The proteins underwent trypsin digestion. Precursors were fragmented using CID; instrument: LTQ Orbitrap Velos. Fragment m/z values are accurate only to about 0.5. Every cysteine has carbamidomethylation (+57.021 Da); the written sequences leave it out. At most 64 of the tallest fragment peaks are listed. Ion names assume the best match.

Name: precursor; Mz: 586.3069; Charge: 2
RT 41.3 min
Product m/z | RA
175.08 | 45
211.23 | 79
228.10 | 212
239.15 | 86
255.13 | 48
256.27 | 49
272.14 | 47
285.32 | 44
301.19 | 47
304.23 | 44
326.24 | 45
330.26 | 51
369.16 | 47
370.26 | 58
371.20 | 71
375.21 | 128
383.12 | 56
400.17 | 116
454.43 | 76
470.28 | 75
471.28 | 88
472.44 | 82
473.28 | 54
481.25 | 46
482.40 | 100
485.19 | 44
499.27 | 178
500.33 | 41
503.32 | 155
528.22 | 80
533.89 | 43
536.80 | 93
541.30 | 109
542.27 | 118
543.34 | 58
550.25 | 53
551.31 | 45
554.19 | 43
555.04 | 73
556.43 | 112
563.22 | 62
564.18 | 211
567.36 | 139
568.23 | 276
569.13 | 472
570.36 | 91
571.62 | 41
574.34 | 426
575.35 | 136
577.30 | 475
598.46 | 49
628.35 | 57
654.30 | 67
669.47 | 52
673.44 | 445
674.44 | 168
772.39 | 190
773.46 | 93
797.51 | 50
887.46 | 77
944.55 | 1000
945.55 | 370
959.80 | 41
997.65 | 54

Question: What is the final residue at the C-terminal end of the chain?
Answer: R (arginine).

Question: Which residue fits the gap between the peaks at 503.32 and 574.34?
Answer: Observed 71.02, residue mass 71.04, matched to alanine (A).

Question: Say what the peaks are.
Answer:
| m/z | ion |
|---|---|
| 175.08 | y1 |
| 211.23 | b2-NH3 |
| 228.10 | b2 |
| 285.32 | b3 |
| 304.23 | y2 |
| 375.21 | y3 |
| 383.12 | b4-NH3 |
| 400.17 | b4 |
| 471.28 | a5 |
| 481.25 | b5-H2O |
| 485.19 | y4-H2O |
| 499.27 | b5 |
| 500.33 | b5 isotope |
| 503.32 | y4 |
| 536.80 | y10 2+ |
| 574.34 | y5 |
| 575.35 | y5 isotope |
| 577.30 | parent-H2O 2+ |
| 598.46 | b6 |
| 669.47 | b7 |
| 673.44 | y6 |
| 674.44 | y6 isotope |
| 772.39 | y7 |
| 773.46 | y7 isotope |
| 797.51 | b8 |
| 887.46 | y8 |
| 944.55 | y9 |
| 945.55 | y9 isotope |
| 997.65 | b10 |

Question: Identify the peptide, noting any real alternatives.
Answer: VQGDVVAQAER
Estimated confidence: very strong

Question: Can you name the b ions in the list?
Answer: b2, b3, b4, b5, b6, b7, b8 and b10.

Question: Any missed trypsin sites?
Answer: Missed sites: 0.

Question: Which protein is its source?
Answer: Protein DfrA (dfrA, O52178), residues 49 to 59; number of other genes with the same peptide: 2.

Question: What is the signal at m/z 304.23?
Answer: The identity of the m/z 304.23 peak is y2: the last 2 residues (ER), charge 1+.